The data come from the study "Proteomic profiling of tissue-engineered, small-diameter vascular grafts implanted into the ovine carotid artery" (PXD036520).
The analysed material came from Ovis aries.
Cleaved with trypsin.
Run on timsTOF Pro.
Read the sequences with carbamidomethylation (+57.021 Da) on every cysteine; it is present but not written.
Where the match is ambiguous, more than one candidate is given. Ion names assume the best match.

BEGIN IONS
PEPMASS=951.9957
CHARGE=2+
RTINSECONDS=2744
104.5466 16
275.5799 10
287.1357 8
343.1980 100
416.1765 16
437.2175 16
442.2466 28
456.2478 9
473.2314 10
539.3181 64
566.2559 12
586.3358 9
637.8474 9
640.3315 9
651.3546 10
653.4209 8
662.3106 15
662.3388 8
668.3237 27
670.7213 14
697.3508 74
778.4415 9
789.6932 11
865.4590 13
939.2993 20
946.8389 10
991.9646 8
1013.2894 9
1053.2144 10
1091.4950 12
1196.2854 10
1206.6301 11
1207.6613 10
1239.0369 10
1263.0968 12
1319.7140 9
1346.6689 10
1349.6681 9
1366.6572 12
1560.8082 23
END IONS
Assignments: {"343.1980": "y4", "697.3508": "b7", "539.3181": "y6", "668.3237": "internal PAQEEI", "1560.8082": "b15", "416.1765": "b4", "566.2559": "b6-18", "1206.6301": "y12", "1346.6689": "b13-18", "1319.7140": "y13", "287.1357": "internal SQA"}
Proposed peptide: ESQAPALPAQEEIPVPLGG 90%
PTMs: none | Chemical formula: C84H135N21O29 | Theoretical neutral mass: 1901.9735 Da | Share of listed intensity explained: 51% | Cleavages seen: 5 of 18 | Source protein: Apolipoprotein A4 (APOA4, A0AC11CKK6) | Protein positions: 362-380 | Species: Ovis aries | Measured neutral mass: 1901.977 Da | Order not shown by the fragments: E1-A4, P5-A6, P8-I13, P14-V15, P16-G19